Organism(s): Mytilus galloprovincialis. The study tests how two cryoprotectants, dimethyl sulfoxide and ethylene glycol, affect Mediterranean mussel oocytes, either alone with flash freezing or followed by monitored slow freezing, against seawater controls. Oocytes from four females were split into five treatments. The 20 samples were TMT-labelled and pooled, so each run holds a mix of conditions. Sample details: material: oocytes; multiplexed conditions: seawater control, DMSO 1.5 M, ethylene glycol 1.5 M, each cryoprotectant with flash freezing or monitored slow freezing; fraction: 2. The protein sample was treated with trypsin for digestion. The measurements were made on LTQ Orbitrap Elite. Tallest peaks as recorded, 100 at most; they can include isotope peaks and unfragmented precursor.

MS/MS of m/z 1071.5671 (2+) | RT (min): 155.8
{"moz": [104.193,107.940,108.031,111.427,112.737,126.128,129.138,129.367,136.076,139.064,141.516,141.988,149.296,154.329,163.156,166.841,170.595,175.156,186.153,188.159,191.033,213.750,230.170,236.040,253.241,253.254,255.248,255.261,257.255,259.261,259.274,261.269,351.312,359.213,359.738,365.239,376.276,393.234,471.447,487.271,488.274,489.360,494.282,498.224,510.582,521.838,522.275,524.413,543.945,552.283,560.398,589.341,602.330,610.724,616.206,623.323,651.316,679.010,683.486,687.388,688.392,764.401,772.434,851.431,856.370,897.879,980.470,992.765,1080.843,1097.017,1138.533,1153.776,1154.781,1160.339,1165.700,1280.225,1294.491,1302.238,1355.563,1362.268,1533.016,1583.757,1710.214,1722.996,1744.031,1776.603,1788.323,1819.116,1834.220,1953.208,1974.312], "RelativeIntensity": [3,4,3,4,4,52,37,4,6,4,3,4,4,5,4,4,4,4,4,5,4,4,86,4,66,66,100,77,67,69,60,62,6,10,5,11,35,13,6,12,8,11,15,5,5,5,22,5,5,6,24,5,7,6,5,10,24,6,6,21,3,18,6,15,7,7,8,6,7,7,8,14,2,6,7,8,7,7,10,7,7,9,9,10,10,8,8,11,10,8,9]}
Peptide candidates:
  (+229.16)-YEELSEGTSLEDAIK(+229.16) (prob. 0.99)
Modified residues: a TMT 6/10/11-plex tag on the N-terminus and a TMT 6/10/11-plex tag on K15; Elemental formula: C88[13C]8H154N18[15N]2O34; Calculated mass: 2141.1145 Da; Precursor error: +2.4 ppm; Bonds covered: 10 of 14; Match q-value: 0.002; Neutral mass: 2141.120 Da; Stretches of unproven order: G7-T8, S9-D12
Peaks accounted for:
- cleaved tag, 230.170
- reporter ion, 126.128
- reporter ion, 129.138
- y1, 376.276
- b3, 651.316
- y3, 560.398
- b2, 522.275
- b4, 764.401
- b5, 851.431
- a2, 494.282
- b1, 393.234
- a1, 365.239
- y2, 489.360
- a3, 623.323
- b6, 980.470
- b8, 1138.533
- imm(Y), 136.076